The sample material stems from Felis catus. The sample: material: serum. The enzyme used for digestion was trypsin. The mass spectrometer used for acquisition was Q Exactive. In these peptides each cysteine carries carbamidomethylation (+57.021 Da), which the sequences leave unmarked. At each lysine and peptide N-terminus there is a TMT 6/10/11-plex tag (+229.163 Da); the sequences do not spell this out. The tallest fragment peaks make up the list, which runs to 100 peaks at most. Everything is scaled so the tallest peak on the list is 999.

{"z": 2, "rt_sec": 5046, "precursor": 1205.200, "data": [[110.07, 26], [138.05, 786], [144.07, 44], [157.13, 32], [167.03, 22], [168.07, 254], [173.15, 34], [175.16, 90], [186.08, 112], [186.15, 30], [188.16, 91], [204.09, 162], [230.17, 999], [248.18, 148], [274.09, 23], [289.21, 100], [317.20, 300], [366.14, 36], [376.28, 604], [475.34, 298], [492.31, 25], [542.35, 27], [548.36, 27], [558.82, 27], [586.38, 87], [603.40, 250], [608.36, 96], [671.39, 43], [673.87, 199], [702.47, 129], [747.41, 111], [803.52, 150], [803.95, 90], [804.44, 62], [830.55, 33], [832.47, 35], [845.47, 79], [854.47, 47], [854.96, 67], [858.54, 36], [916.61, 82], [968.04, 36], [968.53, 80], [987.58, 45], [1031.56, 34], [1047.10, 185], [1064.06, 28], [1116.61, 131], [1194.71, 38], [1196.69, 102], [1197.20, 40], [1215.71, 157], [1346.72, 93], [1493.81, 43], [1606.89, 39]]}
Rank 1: SPSKEEVMFLTVQVK - very high
PTMs: only the fixed ones | Monoisotopic mass: 2408.3958 Da | Explained intensity: 66% | Source protein: Alpha-2-macroglobulin (A2M, A0ABI7YCN6) | Location: 83-97 | Organism: Felis catus | Neutral mass: 2408.385 Da | Stretches of unproven order: P2-K4
Assigned peaks: whole tag at 230.17, a1 at 289.21, b1 at 317.20, y1 at 376.28, y2 at 475.34, y3-NH3 at 586.38, y3 at 603.40, b7(2+) at 608.36, internal PSKE at 671.39, b8(2+) at 673.87, y4 at 702.47, b9(2+) at 747.41, y5 at 803.52, b10(2+) at 803.95, a4 at 830.55, b11-H2O(2+) at 845.47, b11(2+) at 854.47, b4 at 858.54, y6 at 916.61, b13(2+) at 968.04, b5 at 987.58, y14(2+) at 1047.10, b6 at 1116.61, y8 at 1194.71, parent-NH3(2+) at 1196.69, b7 at 1215.71, b8 at 1346.72, b9 at 1493.81, b10 at 1606.89